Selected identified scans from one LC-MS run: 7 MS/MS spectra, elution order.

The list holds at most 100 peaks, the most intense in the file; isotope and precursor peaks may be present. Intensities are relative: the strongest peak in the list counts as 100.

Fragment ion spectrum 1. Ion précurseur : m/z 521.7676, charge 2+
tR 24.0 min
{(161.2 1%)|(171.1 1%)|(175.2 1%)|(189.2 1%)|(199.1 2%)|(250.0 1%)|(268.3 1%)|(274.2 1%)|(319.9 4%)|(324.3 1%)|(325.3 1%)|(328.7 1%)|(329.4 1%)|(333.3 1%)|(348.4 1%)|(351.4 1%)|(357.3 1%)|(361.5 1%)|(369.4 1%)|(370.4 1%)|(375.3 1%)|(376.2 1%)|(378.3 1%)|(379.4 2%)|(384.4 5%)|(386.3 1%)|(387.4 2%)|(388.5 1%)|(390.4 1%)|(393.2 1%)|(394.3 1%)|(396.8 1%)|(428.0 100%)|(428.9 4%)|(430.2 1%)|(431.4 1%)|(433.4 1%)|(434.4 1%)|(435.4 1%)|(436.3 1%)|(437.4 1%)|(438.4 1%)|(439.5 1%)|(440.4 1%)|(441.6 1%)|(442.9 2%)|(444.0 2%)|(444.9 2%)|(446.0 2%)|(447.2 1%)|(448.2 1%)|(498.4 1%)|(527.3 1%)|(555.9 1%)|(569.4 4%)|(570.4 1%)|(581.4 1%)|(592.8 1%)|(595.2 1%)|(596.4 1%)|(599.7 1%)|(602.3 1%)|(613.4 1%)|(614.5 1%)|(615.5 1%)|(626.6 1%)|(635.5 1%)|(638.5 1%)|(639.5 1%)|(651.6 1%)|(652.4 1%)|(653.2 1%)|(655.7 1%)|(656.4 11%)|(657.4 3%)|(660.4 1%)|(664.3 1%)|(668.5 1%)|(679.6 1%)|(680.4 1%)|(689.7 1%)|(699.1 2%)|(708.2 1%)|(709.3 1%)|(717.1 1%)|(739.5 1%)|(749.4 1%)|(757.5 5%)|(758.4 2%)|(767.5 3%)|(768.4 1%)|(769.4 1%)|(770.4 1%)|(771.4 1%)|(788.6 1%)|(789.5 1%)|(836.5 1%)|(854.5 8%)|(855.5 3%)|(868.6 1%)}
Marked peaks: 569.4 -> y(5); 656.4 -> y(6) +S; 757.5 -> y(7) +T; 379.4 -> y(7)++; 854.5 -> y(8) +P; 428.0 -> y(8)++; 387.4 -> b(4); 319.9 -> y(6)-H2O++; 388.5 -> b(4) 13C; 570.4 -> y(5) 13C; 657.4 -> y(6) 13C; 758.4 -> y(7) 13C; 855.5 -> y(8) 13C
Call: TSPTSASHVR
P(correct): 0.99
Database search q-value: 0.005

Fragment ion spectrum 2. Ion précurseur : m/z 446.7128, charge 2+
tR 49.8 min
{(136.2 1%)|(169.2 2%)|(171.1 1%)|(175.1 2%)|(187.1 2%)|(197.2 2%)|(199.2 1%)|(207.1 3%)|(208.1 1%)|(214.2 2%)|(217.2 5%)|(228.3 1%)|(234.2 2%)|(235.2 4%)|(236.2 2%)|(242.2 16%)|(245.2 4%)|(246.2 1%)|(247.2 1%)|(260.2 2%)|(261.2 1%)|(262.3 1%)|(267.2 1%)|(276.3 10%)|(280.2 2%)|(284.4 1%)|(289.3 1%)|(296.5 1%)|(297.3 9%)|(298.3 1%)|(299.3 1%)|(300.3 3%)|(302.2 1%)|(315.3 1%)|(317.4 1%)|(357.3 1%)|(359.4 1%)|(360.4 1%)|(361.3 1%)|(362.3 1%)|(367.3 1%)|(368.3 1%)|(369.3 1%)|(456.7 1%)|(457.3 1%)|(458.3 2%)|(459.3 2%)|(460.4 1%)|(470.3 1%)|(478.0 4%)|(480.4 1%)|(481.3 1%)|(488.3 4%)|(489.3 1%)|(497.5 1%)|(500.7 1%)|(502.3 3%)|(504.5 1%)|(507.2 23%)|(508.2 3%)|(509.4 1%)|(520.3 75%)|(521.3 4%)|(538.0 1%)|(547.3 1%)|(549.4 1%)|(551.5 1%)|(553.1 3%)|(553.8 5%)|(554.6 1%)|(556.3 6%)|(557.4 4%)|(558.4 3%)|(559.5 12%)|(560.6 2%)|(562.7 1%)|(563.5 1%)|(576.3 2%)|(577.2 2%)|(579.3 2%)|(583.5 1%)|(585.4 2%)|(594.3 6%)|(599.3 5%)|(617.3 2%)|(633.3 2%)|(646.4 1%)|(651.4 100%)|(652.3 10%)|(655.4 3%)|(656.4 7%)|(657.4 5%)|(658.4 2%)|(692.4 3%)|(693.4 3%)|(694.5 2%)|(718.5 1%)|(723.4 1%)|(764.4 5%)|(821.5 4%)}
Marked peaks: 175.1 -> y(1) +R; 276.3 -> y(2) +T; 520.3 -> y(4) +DE; 651.4 -> y(5) +M; 764.4 -> y(6) +I; 821.5 -> y(7) +G; 242.2 -> b(3) +AGI; 488.3 -> b(5) +MD; 502.3 -> y(4)-H2O; 599.3 -> b(6)-H2O; 489.3 -> b(5) 13C; 521.3 -> y(4) 13C; 652.3 -> y(5) 13C
Call: AGIMDETR
P(correct): 0.99
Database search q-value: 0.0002

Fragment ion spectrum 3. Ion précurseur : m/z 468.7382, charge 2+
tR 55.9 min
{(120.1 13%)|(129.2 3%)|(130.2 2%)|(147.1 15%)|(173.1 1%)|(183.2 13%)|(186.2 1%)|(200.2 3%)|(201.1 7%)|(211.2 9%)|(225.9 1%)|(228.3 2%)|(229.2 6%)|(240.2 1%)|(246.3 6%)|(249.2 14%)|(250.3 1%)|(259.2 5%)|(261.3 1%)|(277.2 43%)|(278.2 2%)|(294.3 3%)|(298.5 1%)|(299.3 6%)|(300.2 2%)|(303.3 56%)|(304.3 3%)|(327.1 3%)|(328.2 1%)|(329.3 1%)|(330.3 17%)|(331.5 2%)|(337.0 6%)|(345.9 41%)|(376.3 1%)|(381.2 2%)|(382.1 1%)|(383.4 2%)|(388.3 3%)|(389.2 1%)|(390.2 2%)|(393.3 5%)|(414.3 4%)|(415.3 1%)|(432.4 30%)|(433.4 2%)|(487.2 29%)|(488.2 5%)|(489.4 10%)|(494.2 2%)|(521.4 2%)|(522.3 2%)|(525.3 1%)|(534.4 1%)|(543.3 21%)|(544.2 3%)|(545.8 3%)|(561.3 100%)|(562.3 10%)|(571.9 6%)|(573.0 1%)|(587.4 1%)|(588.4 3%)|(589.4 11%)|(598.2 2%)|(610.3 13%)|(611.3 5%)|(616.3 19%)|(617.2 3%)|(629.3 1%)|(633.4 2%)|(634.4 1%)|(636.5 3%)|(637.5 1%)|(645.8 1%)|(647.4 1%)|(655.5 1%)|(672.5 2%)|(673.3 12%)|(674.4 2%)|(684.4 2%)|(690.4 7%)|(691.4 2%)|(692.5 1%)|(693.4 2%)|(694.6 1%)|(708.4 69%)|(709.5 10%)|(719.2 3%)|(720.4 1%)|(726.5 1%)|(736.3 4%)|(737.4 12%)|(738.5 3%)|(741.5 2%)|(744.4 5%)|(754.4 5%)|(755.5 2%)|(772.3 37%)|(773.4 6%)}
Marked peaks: 147.1 -> y(1) +K; 246.3 -> y(2) +V; 303.3 -> y(3) +G; 432.4 -> y(4) +E; 561.3 -> y(5) +E; 708.4 -> y(6) +F; 129.2 -> y(1)-H2O; 414.3 -> y(4)-H2O; 543.3 -> y(5)-H2O; 690.4 -> y(6)-H2O; 345.9 -> y(6)-H2O++; 211.2 -> b(2)-H2O; 487.2 -> b(4)-H2O; 616.3 -> b(5)-H2O; 673.3 -> b(6)-H2O; 772.3 -> b(7)-H2O; 201.1 -> a(2); 120.1 -> imm F; 415.3 -> y(4)-H2O 13C; 433.4 -> y(4) 13C; 488.2 -> b(4)-H2O 13C; 562.3 -> y(5) 13C; 617.2 -> b(5)-H2O 13C; 674.4 -> b(6)-H2O 13C; 709.5 -> y(6) 13C; 773.4 -> b(7)-H2O 13C
Call: EVFEEGVK
P(correct): 0.99
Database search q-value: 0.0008

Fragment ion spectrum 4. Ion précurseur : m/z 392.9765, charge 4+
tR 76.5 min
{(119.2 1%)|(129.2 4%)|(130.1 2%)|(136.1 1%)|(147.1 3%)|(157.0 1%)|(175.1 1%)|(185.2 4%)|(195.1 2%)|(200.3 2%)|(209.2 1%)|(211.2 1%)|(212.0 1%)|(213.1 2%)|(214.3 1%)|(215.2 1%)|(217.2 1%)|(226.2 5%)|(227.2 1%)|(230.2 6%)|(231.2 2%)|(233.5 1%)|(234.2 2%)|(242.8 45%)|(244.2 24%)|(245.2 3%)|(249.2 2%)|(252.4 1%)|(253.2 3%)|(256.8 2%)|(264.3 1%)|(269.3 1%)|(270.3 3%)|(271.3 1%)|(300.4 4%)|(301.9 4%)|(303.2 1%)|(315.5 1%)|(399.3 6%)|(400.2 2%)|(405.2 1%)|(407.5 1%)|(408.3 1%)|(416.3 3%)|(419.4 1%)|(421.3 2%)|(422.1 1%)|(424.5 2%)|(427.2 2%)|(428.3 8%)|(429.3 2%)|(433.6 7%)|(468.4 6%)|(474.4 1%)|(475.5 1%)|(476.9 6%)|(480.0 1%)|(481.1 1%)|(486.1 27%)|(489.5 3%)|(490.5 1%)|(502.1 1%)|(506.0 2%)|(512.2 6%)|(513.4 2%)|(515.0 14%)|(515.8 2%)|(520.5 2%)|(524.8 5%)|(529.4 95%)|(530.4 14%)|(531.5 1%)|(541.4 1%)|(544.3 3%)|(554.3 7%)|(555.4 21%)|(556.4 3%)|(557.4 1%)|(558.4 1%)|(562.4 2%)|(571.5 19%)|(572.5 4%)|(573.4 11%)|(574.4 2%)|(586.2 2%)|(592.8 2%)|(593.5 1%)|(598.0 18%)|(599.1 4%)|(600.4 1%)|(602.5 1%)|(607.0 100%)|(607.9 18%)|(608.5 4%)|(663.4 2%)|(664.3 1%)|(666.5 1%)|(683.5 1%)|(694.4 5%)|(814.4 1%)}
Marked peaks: 147.1 -> y(1) +K; 244.2 -> y(2) +P; 428.3 -> y(4) +AI; 421.3 -> y(7)++ +HYL; 529.4 -> y(9)++ +SE; 270.3 -> b(2) +LR; 399.3 -> b(3) +E; 512.2 -> b(4) +I; 515.0 -> b(8)++; 571.5 -> b(9)++ +L; 607.0 -> b(10)++ +A; 663.4 -> b(11)++ +I; 226.2 -> y(2)-H2O; 253.2 -> b(2)-NH3; 598.0 -> b(10)-H2O++; 486.1 -> y(8)++ or y(12)+++; 400.2 -> b(3) 13C; 429.3 -> y(4) 13C; 513.4 -> b(4) 13C
Call: LREISEHYLAIPK
P(correct): 0.99
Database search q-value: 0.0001

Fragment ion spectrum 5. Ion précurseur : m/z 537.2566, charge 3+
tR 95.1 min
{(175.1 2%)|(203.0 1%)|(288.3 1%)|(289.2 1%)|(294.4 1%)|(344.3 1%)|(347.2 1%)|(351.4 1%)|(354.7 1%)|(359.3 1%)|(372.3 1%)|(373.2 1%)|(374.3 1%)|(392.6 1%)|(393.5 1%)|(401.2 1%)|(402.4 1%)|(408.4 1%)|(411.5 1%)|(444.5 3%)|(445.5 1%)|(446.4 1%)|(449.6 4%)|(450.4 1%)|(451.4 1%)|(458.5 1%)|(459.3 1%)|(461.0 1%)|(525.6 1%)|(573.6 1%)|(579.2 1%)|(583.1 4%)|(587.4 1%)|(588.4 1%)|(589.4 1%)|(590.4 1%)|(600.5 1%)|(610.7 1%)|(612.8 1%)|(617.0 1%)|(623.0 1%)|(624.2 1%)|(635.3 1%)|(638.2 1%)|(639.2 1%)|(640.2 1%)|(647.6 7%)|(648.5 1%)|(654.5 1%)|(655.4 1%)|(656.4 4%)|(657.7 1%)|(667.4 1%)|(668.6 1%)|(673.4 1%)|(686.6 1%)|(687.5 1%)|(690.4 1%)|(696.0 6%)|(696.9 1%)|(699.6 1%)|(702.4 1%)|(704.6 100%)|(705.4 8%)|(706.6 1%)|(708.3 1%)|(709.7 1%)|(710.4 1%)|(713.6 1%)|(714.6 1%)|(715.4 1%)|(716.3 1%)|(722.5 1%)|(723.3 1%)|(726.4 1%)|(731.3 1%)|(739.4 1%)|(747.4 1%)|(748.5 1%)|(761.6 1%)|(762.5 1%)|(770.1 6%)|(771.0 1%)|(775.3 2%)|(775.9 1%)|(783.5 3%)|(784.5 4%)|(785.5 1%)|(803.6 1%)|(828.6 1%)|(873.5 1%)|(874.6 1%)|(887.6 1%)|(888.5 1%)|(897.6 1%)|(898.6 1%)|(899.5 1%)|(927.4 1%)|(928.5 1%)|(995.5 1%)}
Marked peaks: 583.1 -> y(9)++; 647.6 -> y(10)++ +E; 704.6 -> y(11)++ +N; 770.1 -> y(12)++ +M
Call: AMNEDEVIERFEK
P(correct): 0.90
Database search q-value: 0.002

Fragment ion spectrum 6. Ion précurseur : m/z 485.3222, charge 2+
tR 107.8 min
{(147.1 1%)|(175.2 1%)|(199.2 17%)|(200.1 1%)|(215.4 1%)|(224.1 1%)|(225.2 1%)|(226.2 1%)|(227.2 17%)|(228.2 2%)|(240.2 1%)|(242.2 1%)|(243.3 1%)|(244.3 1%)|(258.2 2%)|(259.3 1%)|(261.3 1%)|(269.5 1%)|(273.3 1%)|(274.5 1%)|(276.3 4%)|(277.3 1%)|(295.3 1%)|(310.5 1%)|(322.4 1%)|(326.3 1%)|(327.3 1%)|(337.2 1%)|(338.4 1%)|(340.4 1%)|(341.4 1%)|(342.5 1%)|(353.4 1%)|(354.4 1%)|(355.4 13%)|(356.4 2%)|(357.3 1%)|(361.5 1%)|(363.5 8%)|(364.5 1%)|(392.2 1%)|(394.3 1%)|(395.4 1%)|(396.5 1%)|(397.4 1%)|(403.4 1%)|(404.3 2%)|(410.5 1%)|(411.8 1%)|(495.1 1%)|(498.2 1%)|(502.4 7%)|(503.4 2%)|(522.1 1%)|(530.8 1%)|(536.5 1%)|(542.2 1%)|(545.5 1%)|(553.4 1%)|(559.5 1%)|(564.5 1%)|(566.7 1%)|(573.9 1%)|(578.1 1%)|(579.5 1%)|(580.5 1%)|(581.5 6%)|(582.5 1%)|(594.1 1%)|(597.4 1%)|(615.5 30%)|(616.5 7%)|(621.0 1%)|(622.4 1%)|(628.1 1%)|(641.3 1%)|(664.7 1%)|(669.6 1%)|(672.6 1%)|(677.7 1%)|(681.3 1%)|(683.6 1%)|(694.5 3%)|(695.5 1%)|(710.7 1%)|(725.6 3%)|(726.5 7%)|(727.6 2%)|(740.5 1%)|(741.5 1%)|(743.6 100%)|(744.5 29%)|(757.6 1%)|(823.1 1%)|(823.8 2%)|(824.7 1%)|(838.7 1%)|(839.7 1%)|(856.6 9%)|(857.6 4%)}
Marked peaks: 276.3 -> y(2) +EK; 502.4 -> y(4) +LI; 615.5 -> y(5) +L; 743.6 -> y(6) +Q; 856.6 -> y(7) +L; 227.2 -> b(2) +IL; 355.4 -> b(3) +Q; 581.5 -> b(5) +LL; 694.5 -> b(6) +I; 823.8 -> b(7) +E; 258.2 -> y(2)-H2O; 725.6 -> y(6)-H2O; 726.5 -> y(6)-NH3; 363.5 -> y(6)-H2O++; 199.2 -> a(2); 356.4 -> b(3) 13C; 503.4 -> y(4) 13C; 582.5 -> b(5) 13C; 616.5 -> y(5) 13C; 695.5 -> b(6) 13C; 727.6 -> y(6)-NH3 13C; 744.5 -> y(6) 13C; 824.7 -> b(7) 13C; 857.6 -> y(7) 13C
Call: ILQLLIEK
P(correct): 0.99
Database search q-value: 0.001

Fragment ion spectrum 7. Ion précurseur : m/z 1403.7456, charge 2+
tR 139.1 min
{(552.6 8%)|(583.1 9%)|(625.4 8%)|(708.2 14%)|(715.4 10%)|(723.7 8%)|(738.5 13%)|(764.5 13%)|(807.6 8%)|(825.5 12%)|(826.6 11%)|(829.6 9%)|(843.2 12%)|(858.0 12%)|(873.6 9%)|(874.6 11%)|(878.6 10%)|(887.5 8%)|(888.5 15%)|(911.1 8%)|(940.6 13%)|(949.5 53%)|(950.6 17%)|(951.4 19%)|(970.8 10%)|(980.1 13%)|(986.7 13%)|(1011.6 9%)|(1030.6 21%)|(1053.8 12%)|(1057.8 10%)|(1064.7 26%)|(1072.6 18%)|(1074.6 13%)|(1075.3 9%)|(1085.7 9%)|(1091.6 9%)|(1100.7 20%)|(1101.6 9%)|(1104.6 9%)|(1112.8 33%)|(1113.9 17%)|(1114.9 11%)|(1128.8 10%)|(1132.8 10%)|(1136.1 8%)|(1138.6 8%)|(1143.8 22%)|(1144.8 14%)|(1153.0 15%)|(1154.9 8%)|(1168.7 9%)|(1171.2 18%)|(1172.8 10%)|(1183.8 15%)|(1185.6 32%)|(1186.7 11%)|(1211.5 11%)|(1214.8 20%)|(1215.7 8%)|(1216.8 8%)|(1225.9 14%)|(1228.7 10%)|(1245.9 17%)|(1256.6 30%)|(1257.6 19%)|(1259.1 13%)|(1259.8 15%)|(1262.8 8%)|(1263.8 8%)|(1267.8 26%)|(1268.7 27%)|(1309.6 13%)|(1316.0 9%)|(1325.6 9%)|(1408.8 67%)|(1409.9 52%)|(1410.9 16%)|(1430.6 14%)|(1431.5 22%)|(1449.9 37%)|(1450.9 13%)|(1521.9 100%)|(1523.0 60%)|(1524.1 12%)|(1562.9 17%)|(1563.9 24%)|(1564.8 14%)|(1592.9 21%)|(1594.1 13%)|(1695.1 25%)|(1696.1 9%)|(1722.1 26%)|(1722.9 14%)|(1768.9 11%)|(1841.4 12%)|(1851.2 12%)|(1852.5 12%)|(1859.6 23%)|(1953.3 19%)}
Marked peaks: 552.6 -> y(4); 764.5 -> y(6) +LV; 949.5 -> y(8) +GQ; 1112.8 -> y(9) +Y; 1183.8 -> y(10) +A; 1408.8 -> y(12) +PQ; 1521.9 -> y(13) +L; 1592.9 -> y(14) +A; 1722.1 -> y(15) +E; 1851.2 -> y(16) +E; 625.4 -> b(8); 1085.7 -> b(12); 1214.8 -> b(13) +E; 1695.1 -> b(18); 874.6 -> y(7)-H2O; 738.5 -> b(9)-H2O; 825.5 -> b(10)-H2O; 1057.8 -> a(12); 950.6 -> y(8) 13C; 1113.9 -> y(9) 13C; 1215.7 -> b(13) 13C; 1409.9 -> y(12) 13C; 1523.0 -> y(13) 13C; 1594.1 -> y(14) 13C; 1696.1 -> b(18) 13C
Call: IAAAAAGVMSLEEALPQAYGQLVEIYK
P(correct): 0.90
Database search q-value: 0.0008

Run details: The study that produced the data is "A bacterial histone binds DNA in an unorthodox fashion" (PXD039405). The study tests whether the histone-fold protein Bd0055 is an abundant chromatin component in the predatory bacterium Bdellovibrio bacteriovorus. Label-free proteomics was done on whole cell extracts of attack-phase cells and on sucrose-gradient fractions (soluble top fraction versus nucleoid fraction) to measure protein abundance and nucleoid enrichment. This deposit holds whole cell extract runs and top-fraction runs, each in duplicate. The sample: organism: Bdellovibrio bacteriovorus; material: cells; extract: sucrose gradient top fraction (soluble cytosolic proteins); method: LTQ Orbitrap Velos, CID, 120 min stepped gradient. Digestion: trypsin. MS2 fragmentation method: CID. Fragment masses are of low resolution, good to about 0.5 m/z.